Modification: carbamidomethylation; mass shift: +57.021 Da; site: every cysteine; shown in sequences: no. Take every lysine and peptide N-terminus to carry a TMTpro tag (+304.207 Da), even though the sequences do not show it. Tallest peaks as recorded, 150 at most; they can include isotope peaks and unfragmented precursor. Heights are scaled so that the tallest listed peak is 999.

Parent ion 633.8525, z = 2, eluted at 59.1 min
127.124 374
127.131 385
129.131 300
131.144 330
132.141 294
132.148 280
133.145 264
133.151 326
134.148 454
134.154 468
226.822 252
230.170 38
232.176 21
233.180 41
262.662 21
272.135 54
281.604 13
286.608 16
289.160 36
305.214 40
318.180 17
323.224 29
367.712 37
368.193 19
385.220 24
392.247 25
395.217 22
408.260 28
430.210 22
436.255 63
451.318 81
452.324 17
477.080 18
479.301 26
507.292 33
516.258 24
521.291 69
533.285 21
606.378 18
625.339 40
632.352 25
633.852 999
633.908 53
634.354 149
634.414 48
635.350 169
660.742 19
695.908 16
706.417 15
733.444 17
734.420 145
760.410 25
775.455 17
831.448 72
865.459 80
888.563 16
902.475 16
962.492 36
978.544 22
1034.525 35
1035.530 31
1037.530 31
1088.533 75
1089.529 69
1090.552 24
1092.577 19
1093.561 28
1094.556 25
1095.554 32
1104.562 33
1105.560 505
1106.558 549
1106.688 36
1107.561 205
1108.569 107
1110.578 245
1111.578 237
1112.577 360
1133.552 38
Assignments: y2 (289.160) | y4 (533.285) | y6 (760.410) | y7 (831.448) | b1 (436.255) | b2 (507.292) | b4 (734.420) | b5 (865.459) | b6 (978.544) | b7 (1092.577) | y2-NH3 (272.135) | y3-NH3 (385.220) | y4-NH3 (516.258) | a1 (408.260) | a2 (479.301) | prec-NH3++ (625.339) | prec++ (633.852) | whole tag (305.214) | reporter ion (127.124) | reporter ion (127.131) | reporter ion (129.131) | reporter ion (131.144) | reporter ion (132.141) | reporter ion (132.148) | reporter ion (133.145) | reporter ion (133.151) | reporter ion (134.148) | reporter ion (134.154) | prec++ isotope (634.354)
Rank 1: MAQVMLNR
Confidence: confident, 99%
Modifications: only the fixed ones | Theoretical neutral mass: 1265.6909 Da | Precursor error: -0.3 ppm | Bond coverage: 6 of 7 | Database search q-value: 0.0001 | Organism: Bdellovibrio bacteriovorus | Observed mass: 1265.690 Da

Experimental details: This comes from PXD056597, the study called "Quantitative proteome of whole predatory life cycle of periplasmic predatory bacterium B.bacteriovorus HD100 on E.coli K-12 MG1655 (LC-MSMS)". Source organism: Bdellovibrio bacteriovorus HD100. Recorded for this sample: strain: HD100 and K-12 MG1655; material: cell pellet; genotype: wild type; medium: Ca/HEPES buffer. Proteins were cut into peptides with trypsin. Acquired on Orbitrap Fusion Lumos.